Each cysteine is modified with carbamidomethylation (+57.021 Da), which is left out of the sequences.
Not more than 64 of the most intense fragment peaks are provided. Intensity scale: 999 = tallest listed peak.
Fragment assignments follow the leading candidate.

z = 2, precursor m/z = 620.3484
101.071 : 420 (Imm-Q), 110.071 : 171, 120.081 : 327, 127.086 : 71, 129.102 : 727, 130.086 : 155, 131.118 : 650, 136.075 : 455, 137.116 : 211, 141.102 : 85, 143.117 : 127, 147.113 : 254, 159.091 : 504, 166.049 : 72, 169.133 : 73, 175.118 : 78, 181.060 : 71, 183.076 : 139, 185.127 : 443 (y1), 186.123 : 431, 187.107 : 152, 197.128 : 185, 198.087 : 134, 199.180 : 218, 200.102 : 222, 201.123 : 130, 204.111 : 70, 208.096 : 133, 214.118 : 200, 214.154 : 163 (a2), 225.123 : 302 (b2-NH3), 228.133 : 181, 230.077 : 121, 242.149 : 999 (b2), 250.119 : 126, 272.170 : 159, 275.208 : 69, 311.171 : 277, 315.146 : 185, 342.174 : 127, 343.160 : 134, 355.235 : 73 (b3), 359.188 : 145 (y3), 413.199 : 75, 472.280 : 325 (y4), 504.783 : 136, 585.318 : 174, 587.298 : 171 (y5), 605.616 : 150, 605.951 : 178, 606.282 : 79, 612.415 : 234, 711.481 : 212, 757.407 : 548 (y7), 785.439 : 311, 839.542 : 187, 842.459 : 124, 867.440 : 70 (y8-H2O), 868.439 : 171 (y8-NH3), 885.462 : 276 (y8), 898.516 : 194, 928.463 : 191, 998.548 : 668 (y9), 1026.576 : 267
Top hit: LQLQGLDLSSR(+10), probability 0.99
PTMs: a heavy SILAC label on R11; Calculated monoisotopic mass: 1238.6858 Da; Precursor error: -2.9 ppm; Explained intensity: 32%; Cleavages seen: 7 of 10; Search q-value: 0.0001; Protein's organism: Homo sapiens; Neutral mass: 1238.682 Da; Order taken from the database: L1-Q2, G5-L6

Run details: The sample analysed here came from Homo sapiens. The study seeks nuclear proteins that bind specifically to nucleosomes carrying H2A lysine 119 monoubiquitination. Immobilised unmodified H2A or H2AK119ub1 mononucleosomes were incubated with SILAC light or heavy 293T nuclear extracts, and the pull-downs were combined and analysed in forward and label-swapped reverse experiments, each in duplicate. Recorded for this sample: strain: HEK293T; material: nuclear extract pull-down; extract: mononucleosome pull-down, in-gel digest; bait: H2AK119ub1 mononucleosome and unmodified H2A mononucleosome mixed. The enzyme used for digestion was trypsin. Spectra were recorded on Q Exactive using HCD fragmentation.